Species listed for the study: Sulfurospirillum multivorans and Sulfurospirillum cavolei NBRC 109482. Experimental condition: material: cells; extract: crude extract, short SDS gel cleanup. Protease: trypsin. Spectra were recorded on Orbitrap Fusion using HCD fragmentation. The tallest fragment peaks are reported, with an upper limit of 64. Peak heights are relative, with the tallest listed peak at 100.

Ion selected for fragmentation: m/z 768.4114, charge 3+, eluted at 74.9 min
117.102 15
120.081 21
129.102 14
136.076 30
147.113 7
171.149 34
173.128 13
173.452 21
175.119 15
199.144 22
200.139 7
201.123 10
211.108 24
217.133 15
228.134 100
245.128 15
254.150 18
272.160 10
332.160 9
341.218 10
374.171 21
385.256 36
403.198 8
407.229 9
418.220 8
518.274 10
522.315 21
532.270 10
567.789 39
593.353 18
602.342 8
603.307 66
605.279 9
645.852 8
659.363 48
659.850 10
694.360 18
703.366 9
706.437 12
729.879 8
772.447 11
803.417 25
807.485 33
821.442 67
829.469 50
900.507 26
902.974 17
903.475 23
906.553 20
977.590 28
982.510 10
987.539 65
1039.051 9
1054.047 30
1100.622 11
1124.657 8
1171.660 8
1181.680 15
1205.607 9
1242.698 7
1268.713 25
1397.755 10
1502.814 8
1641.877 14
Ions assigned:
y1 +R: 175.119
y3 +PL: 385.256
y4 +H: 522.315
y5 +A: 593.353
y6 +L: 706.437
y7 +T: 807.485
y8 +V: 906.553
y9 +A: 977.590
y10 +F: 1124.657
y11 +G: 1181.680
y12 +S: 1268.713
y13 +E: 1397.755
y15 +PF: 1641.877
y15^2: 821.442
y16^2 +Y: 902.974
b2 +VQ: 228.134
b3 +I: 341.218
b2-NH3: 211.108
a2: 200.139
internal-IS-CO: 173.128
internal-IS: 201.123
internal-PF-CO: 217.133
internal-PF: 245.128
internal-ISA-H2O: 254.150
internal-ISA: 272.160
internal-AYP: 332.160
internal-PFE: 374.171
F immonium: 120.081
Y immonium: 136.076
y16^2+i: 903.475
First choice: VQISAYPFESGFAVTLAHPLR
Match confidence: high, 99%
Modified residues: none
Monoisotopic mass: 2302.2110 Da
Precursor mass error: +0.6 ppm
Share of listed intensity explained: 51%
Bonds covered: 16 of 20
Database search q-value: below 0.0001
From protein: DNA-directed RNA polymerase subunit alpha (rpoA, A0AA86AP40)
Order taken from the database: V1-Q2, S4-A5, P7-F8, P19-L20